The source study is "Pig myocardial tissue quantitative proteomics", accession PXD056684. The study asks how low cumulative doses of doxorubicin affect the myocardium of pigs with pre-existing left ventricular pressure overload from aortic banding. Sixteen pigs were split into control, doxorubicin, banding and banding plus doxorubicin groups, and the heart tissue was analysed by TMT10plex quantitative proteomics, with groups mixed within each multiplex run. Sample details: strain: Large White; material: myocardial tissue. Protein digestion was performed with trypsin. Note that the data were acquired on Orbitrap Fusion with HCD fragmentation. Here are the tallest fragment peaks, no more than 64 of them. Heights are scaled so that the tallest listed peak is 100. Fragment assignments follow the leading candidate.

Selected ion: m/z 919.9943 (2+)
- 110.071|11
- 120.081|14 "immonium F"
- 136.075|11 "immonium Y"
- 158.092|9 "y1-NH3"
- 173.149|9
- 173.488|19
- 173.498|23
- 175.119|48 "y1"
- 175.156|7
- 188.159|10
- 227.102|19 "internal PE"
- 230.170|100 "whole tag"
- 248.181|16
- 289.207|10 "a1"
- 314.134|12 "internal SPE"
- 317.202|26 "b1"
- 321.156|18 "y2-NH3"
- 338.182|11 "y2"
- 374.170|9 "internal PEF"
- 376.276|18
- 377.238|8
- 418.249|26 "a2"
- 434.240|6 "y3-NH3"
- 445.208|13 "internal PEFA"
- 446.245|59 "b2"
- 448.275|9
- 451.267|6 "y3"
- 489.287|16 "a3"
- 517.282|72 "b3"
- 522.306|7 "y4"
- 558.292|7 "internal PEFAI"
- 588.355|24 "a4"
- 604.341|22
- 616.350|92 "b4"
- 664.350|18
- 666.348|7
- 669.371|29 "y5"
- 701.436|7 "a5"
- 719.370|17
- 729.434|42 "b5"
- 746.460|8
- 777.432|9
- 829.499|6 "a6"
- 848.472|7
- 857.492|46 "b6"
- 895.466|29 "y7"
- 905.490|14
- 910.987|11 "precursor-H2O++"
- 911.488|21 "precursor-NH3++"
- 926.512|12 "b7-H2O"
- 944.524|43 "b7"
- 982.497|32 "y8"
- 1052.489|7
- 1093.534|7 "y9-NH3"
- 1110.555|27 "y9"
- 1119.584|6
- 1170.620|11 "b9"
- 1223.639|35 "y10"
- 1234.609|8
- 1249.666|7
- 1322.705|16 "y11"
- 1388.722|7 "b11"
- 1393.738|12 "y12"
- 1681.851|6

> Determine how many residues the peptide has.
14 residues long.

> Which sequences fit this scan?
{"[TMT6plex]-SEAVLQSPEFAIYR": 0.99}
Further peaks fit a co-eluting peptide: [TMT6plex]-FASEIAGVDDLGTTGR/2 at m/z 919.48, with b2 (448.275), y6 (604.341), b4 (664.350), y7 (719.370), b5 (777.432), b6 (848.472), b7 (905.490), b9 (1119.584), b10 (1234.609)